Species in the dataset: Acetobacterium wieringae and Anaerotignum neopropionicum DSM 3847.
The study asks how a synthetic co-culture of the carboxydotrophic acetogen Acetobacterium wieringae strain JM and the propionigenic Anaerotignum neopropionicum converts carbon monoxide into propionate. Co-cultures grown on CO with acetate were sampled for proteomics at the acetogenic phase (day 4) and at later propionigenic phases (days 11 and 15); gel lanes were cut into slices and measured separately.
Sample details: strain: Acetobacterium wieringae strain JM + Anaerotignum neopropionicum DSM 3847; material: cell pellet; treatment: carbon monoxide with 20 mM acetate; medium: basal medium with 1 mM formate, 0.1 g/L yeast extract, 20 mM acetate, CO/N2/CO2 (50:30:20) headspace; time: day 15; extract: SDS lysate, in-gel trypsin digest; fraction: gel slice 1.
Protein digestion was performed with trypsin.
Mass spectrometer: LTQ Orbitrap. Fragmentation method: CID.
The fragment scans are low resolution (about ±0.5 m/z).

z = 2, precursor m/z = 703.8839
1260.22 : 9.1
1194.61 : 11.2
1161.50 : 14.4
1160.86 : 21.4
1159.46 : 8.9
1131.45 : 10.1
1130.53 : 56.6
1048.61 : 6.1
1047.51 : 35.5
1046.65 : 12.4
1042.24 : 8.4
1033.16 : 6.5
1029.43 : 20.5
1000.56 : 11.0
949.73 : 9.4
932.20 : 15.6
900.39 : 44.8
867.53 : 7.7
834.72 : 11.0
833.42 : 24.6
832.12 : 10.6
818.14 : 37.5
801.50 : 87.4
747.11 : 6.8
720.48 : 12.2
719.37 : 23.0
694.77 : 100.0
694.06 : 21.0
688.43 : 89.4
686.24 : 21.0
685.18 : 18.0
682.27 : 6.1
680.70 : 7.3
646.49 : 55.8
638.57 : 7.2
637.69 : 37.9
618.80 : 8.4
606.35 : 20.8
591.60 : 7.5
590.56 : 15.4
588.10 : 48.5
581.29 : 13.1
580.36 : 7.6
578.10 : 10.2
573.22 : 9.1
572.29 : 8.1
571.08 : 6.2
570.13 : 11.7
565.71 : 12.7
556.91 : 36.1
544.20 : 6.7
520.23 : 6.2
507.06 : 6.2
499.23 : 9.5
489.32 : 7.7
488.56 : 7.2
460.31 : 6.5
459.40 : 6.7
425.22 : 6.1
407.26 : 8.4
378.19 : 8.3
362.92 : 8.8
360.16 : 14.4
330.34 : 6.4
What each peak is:
mz,ion
407.26,y3
520.23,y4
688.43,y6
801.50,y7
900.39,y8
1029.43,y9
1130.53,y10
565.71,y10^2
378.19,b3
507.06,b4
606.35,b5
719.37,b6
1000.56,b9
573.22,y5-18
360.16,b3-18
489.32,b4-18
694.77,precursor-18^2
720.48,b6 iso1
Assignment: YLTEVIPALMEK (99%)
Modifications: none; Formula: C65H107N13O19S; Calculated monoisotopic mass: 1405.7527 Da; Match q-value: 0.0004; Protein: Large ribosomal subunit protein uL5 (rplE, A0A1F2PKA6); Protein's organism: Acetobacterium wieringae; Order taken from the database: Y1-L2, P7-A8, M10-K12